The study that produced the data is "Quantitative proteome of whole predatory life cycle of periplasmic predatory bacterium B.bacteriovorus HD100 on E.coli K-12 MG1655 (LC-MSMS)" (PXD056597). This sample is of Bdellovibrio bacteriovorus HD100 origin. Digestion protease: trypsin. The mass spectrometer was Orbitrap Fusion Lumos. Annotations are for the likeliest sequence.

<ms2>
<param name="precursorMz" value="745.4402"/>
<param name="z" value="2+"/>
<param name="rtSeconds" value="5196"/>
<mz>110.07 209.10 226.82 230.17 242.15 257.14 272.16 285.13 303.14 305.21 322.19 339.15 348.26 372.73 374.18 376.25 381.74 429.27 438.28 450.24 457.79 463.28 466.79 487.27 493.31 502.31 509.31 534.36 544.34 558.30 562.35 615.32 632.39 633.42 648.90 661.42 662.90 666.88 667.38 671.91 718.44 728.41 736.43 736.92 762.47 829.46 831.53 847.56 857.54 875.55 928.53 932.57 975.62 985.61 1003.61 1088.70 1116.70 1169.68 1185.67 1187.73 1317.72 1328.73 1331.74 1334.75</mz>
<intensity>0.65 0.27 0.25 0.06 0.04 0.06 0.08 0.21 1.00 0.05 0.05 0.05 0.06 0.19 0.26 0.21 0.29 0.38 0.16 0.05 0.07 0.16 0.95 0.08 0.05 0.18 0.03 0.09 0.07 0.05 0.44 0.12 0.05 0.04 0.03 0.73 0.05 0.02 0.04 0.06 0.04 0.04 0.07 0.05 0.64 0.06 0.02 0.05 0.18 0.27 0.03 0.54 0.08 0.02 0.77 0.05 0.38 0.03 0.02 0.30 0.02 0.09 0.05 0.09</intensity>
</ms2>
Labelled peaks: 303.14 [y2 +HF], 374.18 [y3 +A], 487.27 [y4 +L], 558.30 [y5 +A], 615.32 [y6 +G], 728.41 [y7 +L], 829.46 [y8 +T], 928.53 [y9 +V], 376.25 [b1 +(+304.21)-A], 463.28 [b2 +S], 562.35 [b3 +V], 661.42 [b4 +V], 762.47 [b5 +T], 875.55 [b6 +L], 932.57 [b7 +G], 1003.61 [b8 +A], 1116.70 [b9 +L], 1187.73 [b10 +A], 662.90 [b11^2 +H], 285.13 [y2-18], 544.34 [b3-18], 857.54 [b6-18], 985.61 [b8-18], 348.26 [a1], 534.36 [a3], 633.42 [a4], 847.56 [a6], 975.62 [a8], 1088.70 [a9], 736.43 [prec-18^2], 736.92 [prec-17^2], 209.10 [internal AH], 242.15 [internal LGA], 272.16 [internal TLG], 322.19 [internal LAH], 110.07 [H immonium], 305.21 [cleaved tag]
Candidates:
* (+304.21)-ASVVTLGALAHF 0.99
Modifications: a TMTpro tag on the N-terminus; Elemental formula: C63[13C]7H113N15[15N]2O18; Precursor mass error: +2.2 ppm; Share of listed intensity explained: 71%; Backbone bonds with an ion: 11 of 11; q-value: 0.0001; Observed mass: 1488.866 Da